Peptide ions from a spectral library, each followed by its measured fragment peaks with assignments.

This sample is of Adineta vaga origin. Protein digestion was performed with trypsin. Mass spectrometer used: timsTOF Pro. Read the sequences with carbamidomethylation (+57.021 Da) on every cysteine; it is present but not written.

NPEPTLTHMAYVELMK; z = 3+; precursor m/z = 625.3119
	278.152 , 8 [y2]
	282.108 , 15
	307.092 , 12
	324.119 , 9 [b3-NH3]
	341.145 , 18 [b3]
	379.693 , 9
	391.239 , 13 [y3]
	395.228 , 8
	396.234 , 8
	458.227 , 8
	505.193 , 9
	511.937 , 16
	520.278 , 29 [y4]
	522.250 , 12
	522.309 , 7
	529.733 , 10
	550.297 , 11 [int(PTLTH)]
	556.315 , 16
	557.289 , 7
	561.281 , 26 [y9²⁺]
	562.276 , 9
	572.280 , 10
	576.264 , 20
	582.298 , 6
	587.295 , 16 [y15³⁺]
	587.958 , 12
	590.628 , 38
	594.264 , 7
	600.292 , 7
	611.806 , 9 [y10²⁺]
	613.957 , 10
	614.630 , 17
	619.342 , 21 [y5]
	629.322 , 9
	633.342 , 6
	649.318 , 11
	668.844 , 8
	681.342 , 15 [int(PTLTHM)]
	707.341 , 9
	718.870 , 17 [y12²⁺]
	724.369 , 9
	724.867 , 9
	725.824 , 8
	731.326 , 7
	736.374 , 7
	752.374 , 20
	755.474 , 14
	758.893 , 6 [y13-NH3²⁺]
	767.395 , 73 [y13²⁺]
	767.896 , 100 [y13²⁺ 13C]
	768.369 , 7
	782.412 , 37 [y6]
	786.385 , 10
	804.439 , 22
	822.911 , 15 [y14-H2O²⁺]
	823.413 , 36 [y14-NH3²⁺]
	853.450 , 52 [y7]
	863.416 , 13
	915.440 , 20
	967.496 , 10
	984.493 , 32 [y8]
	1014.501 , 7
	1121.547 , 8 [y9]
	1144.549 , 12
ID confidence: 0.99

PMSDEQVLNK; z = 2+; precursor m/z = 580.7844
	229.102 , 7 [b2]
	261.156 , 8 [y2]
	316.131 , 10 [b3]
	332.113 , 5
	357.177 , 4 [int(EQV)]
	357.217 , 6 [y3-NH3]
	361.197 , 5
	374.241 , 21 [y3]
	413.149 , 5 [b4-H2O]
	419.233 , 7
	431.160 , 21 [b4]
	460.167 , 22 [int(SDEQ)]
	463.152 , 5 [int(MSDE)]
	467.226 , 5
	472.205 , 5 [int(DEQV)]
	473.312 , 17 [y4]
	541.224 , 5
	542.200 , 7 [b5-H2O]
	543.210 , 4
	548.762 , 4
	550.745 , 7
	559.236 , 20
	560.205 , 18 [b5]
	564.222 , 8
	571.247 , 4
	571.776 , 5 [precursor-H2O²⁺]
	572.234 , 5
	577.229 , 4
	582.821 , 10
	591.205 , 12
	592.218 , 6
	601.360 , 12 [y5]
	627.305 , 5
	660.263 , 5 [a6]
	668.323 , 5
	672.321 , 14
	677.306 , 9
	688.259 , 32 [b6]
	690.249 , 5
	690.275 , 20
	700.399 , 39
	711.340 , 8
	715.415 , 6
	730.408 , 13 [y6]
	759.337 , 5 [a7]
	768.358 , 4
	770.314 , 7 [b7-NH3]
	770.426 , 5
	787.329 , 30 [b7]
	789.427 , 11
	790.384 , 5
	803.354 , 5
	837.460 , 10
	840.383 , 8
	845.435 , 23 [y7]
	867.423 , 4
	900.408 , 11 [b8]
	915.444 , 6 [y8-NH3]
	919.427 , 14
	932.470 , 100 [y8]
	953.475 , 5
	996.474 , 4
	1015.444 , 4
	1063.506 , 39 [y9]
ID confidence: 0.99